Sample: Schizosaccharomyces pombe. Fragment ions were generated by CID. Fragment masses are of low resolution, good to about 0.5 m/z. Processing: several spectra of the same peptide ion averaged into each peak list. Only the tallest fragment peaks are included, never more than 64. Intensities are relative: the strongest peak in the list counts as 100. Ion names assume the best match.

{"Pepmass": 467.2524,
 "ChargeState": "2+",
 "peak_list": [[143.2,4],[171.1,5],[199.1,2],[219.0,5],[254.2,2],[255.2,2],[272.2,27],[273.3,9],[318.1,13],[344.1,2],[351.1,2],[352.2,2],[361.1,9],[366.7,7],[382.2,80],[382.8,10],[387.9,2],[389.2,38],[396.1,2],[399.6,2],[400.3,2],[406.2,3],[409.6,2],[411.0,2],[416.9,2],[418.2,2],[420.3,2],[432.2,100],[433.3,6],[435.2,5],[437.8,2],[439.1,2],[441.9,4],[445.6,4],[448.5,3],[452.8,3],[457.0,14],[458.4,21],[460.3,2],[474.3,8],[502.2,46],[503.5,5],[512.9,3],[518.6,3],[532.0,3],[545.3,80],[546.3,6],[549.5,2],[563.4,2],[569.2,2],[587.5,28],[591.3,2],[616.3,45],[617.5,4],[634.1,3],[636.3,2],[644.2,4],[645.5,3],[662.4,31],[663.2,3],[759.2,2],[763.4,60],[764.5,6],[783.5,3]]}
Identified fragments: a2 (143.2), b2 (171.1), y2-H2O (254.2), y2 (272.2), b3 (318.1), y6++ (382.2), b4 (389.2), y3 (432.2), y3 isotope (433.3), p-H2O++ (458.4), a5 (474.3), b5 (502.2), y4 (545.3), y4 isotope (546.3), y5 (616.3), b6 (662.4), y6 (763.4), y6 isotope (764.5)
ID: GIFALC[+57.0215]PR
Est. probability: 99%
Also possible: none
Formula: C42H68N12O10S
Calculated mass: 932.4902 Da
Share of listed intensity explained: 76%
Backbone bonds with an ion: 5 of 7
From protein: Uncharacterized protein C8F11.08c (SPAC8F11.08c, Q9UT29)
Protein positions: 287-294
Order taken from the database: G1-I2, P7-R8